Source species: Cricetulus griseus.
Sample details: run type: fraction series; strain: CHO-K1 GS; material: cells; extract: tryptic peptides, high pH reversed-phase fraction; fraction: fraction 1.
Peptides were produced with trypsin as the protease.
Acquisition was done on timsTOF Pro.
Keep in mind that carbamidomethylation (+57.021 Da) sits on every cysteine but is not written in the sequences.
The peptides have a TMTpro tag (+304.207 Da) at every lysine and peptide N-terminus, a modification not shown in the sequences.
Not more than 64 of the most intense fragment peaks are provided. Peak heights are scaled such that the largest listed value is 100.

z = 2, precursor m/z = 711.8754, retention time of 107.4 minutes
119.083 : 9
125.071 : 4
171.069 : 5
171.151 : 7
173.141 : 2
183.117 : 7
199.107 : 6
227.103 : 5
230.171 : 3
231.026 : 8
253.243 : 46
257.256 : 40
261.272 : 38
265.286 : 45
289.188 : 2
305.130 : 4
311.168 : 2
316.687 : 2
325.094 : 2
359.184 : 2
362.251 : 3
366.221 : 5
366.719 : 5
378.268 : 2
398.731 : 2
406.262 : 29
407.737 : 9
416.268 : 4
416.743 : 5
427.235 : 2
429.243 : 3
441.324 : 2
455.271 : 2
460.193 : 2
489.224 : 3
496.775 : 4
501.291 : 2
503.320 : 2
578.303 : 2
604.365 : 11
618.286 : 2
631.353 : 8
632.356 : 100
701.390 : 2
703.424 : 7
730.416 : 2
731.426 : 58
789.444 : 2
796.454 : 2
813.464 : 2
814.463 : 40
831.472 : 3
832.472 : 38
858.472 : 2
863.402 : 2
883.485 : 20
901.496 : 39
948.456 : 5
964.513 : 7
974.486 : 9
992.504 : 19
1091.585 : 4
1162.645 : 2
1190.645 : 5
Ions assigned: {"406.262": "b1 +T", "503.320": "b2 +P", "632.356": "b3 +E", "731.426": "b4 +V", "832.472": "b5 +T", "992.504": "b6 +C", "1091.585": "b7 +V", "1190.645": "b8 +V", "814.463": "b5-H2O", "974.486": "b6-H2O", "378.268": "a1", "604.365": "a3", "964.513": "a6", "1162.645": "a8", "199.107": "int(PE-CO)", "227.103": "int(PE)"}
Candidates, best first:
#1 TPEVTCVVVD | high
Molecular formula: C55[13C]7H104N12[15N]2O21S | Calculated mass: 1421.7397 Da | Matched intensity: 47% | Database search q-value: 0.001 | Precursor neutral mass: 1421.736 Da | Termini: one end was not made by the enzyme